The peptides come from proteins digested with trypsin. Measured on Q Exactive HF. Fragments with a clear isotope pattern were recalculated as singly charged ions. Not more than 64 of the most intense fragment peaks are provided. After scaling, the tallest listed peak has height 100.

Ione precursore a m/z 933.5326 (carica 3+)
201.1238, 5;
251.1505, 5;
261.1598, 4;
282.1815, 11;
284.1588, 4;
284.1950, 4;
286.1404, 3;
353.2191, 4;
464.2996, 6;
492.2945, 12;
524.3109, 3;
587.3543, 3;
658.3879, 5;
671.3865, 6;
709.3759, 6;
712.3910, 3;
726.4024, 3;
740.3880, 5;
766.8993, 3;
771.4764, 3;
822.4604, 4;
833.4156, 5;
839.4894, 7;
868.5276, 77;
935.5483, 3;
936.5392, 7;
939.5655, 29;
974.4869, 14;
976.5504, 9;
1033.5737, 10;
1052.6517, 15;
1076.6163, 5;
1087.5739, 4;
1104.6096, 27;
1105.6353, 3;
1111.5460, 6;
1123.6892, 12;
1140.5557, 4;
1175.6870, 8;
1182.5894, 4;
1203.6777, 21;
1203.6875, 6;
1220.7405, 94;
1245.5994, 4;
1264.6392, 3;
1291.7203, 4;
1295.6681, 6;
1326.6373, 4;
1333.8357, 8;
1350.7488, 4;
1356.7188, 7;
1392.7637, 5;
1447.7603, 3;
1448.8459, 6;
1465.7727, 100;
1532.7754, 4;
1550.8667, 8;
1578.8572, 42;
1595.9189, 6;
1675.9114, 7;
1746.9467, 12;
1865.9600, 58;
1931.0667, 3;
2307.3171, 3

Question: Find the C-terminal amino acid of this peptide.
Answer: R = arginine.

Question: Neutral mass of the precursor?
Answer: Evaluating 3 × (m/z − 1.00728) gives 2797.576 Da.

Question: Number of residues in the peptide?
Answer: Its length is 27 residues.

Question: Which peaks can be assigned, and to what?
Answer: 251.1505 int. HL, 282.1815 int. LPA, 284.1950 b3, 353.2191 int. PALA, 464.2996 a5, 492.2945 b5, 587.3543 y5, 658.3879 y6, 726.4024 b7, 771.4764 y7, 839.4894 b8, 868.5276 y8, 939.5655 y9, 976.5504 b9, 1033.5737 b10, 1052.6517 y10, 1076.6163 a11, 1104.6096 b11, 1105.6353 y21(2+), 1123.6892 y11, 1175.6870 a12, 1203.6777 b12, 1220.7405 y12, 1333.8357 y13, 1350.7488 b13, 1447.7603 b14-H2O, 1448.8459 y14, 1465.7727 b14, 1550.8667 a15, 1578.8572 b15, 1595.9189 y15, 1675.9114 b16, 1746.9467 b17, 1931.0667 b19, 2307.3171 y22

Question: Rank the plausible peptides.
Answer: VALAHPHLHGAVFDLPALAPLAGELIR
ID confidence: very strong, 99%

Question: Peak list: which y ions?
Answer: y5, y6, y7, y8, y9, y10, y11, y12, y13, y14, y15, y21 and y22.

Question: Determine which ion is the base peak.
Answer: m/z 1465.7727, ion b14, the first 14 residues (VALAHPHLHGAVFD), charge 1+.

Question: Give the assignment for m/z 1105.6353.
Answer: The ion y21(2+) gives the peak at m/z 1105.6353; it corresponds to the last 21 residues (HLHGAVFDLPALAPLAGELIR), charge 2+.

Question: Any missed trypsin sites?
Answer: Zero missed sites.